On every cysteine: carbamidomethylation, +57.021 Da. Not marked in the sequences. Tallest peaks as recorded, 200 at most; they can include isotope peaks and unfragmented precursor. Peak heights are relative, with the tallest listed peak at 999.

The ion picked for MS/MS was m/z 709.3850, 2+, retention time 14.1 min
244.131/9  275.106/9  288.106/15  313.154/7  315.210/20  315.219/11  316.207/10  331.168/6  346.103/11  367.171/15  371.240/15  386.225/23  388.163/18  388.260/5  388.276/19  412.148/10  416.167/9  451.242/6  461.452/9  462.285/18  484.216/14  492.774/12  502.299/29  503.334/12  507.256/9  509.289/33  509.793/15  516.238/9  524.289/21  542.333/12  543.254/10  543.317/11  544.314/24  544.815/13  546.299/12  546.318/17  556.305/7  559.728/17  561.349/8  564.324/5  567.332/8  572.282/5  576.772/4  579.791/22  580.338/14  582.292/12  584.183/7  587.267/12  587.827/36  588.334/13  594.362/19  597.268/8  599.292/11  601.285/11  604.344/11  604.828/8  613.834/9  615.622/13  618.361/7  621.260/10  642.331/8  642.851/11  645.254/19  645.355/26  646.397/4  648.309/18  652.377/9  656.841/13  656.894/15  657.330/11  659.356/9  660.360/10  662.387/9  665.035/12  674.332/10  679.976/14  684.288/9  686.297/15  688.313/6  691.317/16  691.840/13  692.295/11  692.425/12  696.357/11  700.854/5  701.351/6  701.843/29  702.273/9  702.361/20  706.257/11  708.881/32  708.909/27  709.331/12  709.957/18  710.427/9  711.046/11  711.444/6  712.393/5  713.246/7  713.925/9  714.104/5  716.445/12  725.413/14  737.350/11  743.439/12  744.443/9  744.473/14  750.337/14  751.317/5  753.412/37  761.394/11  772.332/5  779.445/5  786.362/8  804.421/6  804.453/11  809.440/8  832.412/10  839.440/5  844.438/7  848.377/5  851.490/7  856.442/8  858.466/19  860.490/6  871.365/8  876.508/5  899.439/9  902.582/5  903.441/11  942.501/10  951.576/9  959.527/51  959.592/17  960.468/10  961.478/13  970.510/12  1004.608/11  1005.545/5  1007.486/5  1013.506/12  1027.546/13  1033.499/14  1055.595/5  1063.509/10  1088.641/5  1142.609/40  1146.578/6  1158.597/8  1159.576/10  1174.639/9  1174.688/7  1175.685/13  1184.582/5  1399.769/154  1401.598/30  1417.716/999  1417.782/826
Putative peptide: DKSKTDLQNQLK
P(correct): 90%
Modified residues: none
Elemental formula: C59H104N18O22
Theoretical neutral mass: 1416.7573 Da
Mass error: -1.3 ppm
Bond coverage: 8 of 11
Observed mass: 1416.755 Da
Fragment matches: 244.131 = b2, 313.154 = b3-H2O, 388.260 = y3, 502.299 = y4, 507.256 = b9-NH3 2+, 544.314 = y9 2+, 544.815 = y9 2+ iso1, 579.791 = b10 2+, 587.827 = y10 2+, 588.334 = y10 2+ iso1, 657.330 = b6-H2O, 743.439 = y6, 744.443 = y6 iso1, 858.466 = y7, 899.439 = b8-NH3, 942.501 = y8-NH3, 959.527 = y8, 1013.506 = b9-NH3, 1158.597 = b10, 1174.639 = y10

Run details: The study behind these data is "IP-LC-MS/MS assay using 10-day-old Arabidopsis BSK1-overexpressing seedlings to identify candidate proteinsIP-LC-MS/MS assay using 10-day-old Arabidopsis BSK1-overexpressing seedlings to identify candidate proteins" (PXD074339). Sample from Arabidopsis thaliana. Enzyme used for proteolysis: trypsin. The measurements used timsTOF Pro as the mass spectrometer and CID for fragmentation.